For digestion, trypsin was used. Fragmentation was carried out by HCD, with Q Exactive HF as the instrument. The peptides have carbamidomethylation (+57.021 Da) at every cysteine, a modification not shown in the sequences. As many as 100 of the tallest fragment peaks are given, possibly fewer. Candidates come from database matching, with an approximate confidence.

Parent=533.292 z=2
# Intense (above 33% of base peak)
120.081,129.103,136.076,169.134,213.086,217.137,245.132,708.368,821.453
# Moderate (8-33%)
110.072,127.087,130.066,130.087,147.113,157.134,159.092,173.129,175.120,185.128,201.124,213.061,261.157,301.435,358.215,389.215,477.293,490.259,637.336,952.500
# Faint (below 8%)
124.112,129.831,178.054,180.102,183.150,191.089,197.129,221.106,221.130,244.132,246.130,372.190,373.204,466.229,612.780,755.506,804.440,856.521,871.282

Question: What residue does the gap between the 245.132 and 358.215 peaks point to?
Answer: Taking the difference yields 113.083, in agreement with leucine or isoleucine (L/I), residue mass 113.084.

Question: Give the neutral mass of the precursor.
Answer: Take the m/z, subtract 1.00728, multiply what remains by 2, and you get 1064.569 Da.

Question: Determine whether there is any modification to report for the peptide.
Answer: Modifications to report: none.

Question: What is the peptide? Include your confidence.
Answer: LMIAFTQNK (99%)

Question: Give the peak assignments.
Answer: 217.137 is a2 | 245.132 is b2 | 821.453 is y7 | 708.368 is y6 | 129.103 is y1-18 | 120.081 is immonium F | 637.336 is y5 | 147.113 is y1 | 490.259 is y4 | 130.087 is y1-17 | 261.157 is y2 | 157.134 is internal-IA-28 | 358.215 is b3 | 185.128 is internal-IA | 389.215 is y3 | 952.500 is y8 | 244.132 is y2-17 | 372.190 is y3-17 | 804.440 is y7-17

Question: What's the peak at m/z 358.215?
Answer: The peak at m/z 358.215 is assigned to b3, which represents the first 3 residues (LMI), charge 1+.

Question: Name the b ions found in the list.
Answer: b2 and b3.

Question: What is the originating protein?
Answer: Canalicular multispecific organic anion transporter 1 (abcc2, F1DB26), residues 364 to 372.

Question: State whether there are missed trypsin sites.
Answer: It has none.